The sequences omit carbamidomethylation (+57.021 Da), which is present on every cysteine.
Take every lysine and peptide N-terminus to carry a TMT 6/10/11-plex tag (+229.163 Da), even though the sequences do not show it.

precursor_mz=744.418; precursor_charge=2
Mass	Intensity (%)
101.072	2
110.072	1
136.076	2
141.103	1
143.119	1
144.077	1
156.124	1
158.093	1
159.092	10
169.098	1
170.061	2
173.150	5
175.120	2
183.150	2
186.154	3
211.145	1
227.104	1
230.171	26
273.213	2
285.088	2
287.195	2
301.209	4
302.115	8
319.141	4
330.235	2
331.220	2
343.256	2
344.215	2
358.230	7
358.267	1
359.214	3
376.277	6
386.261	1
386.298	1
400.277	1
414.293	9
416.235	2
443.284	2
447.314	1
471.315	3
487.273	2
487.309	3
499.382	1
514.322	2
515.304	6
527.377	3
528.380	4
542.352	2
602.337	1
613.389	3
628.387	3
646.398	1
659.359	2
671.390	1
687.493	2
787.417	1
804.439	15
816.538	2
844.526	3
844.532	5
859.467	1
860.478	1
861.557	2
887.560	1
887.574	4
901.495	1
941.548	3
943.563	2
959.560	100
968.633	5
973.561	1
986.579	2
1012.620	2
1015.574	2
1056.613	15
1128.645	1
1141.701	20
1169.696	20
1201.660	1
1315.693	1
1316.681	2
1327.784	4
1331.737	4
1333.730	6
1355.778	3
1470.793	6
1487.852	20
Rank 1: QKEDPIWN
Probability: 98%
Elemental formula: C62[13C]8H108N14[15N]2O19; Calculated monoisotopic mass: 1486.8186 Da; Explained intensity: 57%; Backbone bonds with an ion: 6 of 7; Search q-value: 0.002; Protein: EF-hand domain-containing protein (H16_B1628, Q0K0R1); Protein positions: 113-120; Species: Cupriavidus necator
Interpreted peaks:
mz,ion
319.14,y2
358.23,b1
844.53,b3
959.56,b4
1056.61,b5
1169.70,b6
1355.78,b7
302.12,y2-NH3
941.55,b4-H2O
330.24,a1
687.49,a2
816.54,a3
1141.70,a6
1327.78,a7
183.15,internal PI-CO
211.15,internal PI
487.31,internal KE
602.34,internal KED
101.07,immonium Q
159.09,immonium W
230.17,whole tag

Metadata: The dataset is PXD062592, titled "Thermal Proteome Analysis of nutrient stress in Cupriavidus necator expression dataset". The origin of the sample is Cupriavidus necator H16. Peptides were generated by digestion with trypsin. What were the spectra measured on? Q Exactive. The peak lists were processed by MaxQuant, which moves fragments of known charge to their 1+ m/z.